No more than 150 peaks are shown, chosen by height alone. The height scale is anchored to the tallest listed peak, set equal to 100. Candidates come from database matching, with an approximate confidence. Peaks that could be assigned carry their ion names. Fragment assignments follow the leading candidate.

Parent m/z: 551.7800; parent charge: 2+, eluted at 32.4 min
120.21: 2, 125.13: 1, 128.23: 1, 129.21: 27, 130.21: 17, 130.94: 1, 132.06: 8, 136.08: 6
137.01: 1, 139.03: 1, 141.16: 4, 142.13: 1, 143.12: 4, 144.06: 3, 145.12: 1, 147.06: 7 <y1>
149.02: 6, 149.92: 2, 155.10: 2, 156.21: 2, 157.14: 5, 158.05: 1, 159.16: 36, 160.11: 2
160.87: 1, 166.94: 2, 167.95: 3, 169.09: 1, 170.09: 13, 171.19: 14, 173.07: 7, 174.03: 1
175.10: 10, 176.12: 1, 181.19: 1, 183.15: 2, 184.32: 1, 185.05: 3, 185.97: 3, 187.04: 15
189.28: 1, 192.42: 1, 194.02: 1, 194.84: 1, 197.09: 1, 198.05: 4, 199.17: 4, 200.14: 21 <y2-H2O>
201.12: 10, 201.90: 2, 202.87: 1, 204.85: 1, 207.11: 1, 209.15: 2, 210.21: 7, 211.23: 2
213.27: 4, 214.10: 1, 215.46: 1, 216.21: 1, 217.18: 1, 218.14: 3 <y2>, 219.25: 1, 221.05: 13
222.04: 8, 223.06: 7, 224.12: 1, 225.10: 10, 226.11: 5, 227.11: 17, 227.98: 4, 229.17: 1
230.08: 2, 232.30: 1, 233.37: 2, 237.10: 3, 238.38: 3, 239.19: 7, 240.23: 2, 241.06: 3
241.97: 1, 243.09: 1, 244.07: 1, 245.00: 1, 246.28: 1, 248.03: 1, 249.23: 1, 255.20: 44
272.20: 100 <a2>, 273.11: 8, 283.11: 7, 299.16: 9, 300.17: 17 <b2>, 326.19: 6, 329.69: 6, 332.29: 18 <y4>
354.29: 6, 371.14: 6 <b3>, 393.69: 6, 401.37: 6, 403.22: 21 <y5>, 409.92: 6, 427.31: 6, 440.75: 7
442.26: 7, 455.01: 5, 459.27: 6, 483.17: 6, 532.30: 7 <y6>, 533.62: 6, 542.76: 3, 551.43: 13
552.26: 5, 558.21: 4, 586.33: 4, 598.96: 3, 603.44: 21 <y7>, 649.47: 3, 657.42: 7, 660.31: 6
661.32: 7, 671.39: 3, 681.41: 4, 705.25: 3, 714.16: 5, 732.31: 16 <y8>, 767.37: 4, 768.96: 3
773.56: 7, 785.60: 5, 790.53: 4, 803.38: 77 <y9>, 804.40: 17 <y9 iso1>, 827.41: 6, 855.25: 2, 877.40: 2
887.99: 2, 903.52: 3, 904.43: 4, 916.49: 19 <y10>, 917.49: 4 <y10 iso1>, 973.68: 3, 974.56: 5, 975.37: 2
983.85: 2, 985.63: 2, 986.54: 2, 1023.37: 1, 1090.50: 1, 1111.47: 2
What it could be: {"WIAEAEAGGAK": "99%"}
Calculated monoisotopic mass: 1101.5455 Da
Mass error: -0.0 ppm
Matched intensity: 36%
Bond coverage: 9 of 10
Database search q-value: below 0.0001
Observed mass: 1101.545 Da

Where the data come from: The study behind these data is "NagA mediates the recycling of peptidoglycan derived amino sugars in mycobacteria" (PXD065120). Derived from Mycolicibacterium smegmatis. Conditions of this sample: material: whole cells; medium: Middlebrook 7H9; time: mid-exponential phase (OD600 0.8); genotype: wild type. Digestion enzyme: trypsin. The mass spectrometer was Orbitrap Fusion. Fragment m/z values are accurate only to about 0.5.